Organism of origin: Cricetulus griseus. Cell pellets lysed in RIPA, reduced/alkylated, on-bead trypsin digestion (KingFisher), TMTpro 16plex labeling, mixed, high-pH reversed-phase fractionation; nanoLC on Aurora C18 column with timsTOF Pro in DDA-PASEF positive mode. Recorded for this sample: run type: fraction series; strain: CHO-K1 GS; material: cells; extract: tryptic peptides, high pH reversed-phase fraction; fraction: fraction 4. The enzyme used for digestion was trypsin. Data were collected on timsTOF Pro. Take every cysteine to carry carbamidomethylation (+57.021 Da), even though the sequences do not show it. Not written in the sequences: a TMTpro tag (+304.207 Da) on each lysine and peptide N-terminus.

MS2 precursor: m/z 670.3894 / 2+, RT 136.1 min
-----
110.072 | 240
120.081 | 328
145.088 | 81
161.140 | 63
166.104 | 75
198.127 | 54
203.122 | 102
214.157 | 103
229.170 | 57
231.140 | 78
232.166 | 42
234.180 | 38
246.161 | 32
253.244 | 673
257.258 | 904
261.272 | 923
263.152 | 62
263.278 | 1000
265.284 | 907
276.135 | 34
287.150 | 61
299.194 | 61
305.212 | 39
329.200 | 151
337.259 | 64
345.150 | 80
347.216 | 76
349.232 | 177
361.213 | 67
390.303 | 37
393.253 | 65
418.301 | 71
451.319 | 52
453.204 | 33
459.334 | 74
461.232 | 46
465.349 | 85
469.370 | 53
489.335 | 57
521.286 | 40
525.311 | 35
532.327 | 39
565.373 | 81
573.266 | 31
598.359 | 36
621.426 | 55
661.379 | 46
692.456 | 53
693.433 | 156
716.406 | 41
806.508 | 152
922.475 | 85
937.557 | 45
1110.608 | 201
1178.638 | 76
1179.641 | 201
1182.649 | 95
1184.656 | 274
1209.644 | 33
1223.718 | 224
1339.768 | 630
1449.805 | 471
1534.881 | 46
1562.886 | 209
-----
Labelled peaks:
ion	m/z
F immonium	120.081
b3	693.433
b4	806.508
y7	922.475
b2	565.373
b1	418.301
precursor-18^2	661.379
b5	937.557
a1	390.303
Proposed sequence: LFQLMVER [90%]
Formula: C55[13C]7H103N13[15N]2O15S
Monoisotopic mass: 1338.7654 Da
Intensity explained: 10%
Cleavages seen: 5 of 7
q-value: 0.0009
Protein: Lectin, mannose-binding 2 (Lman2, G3H177)
Neutral mass: 1338.764 Da
Order not shown by the fragments: V6-R8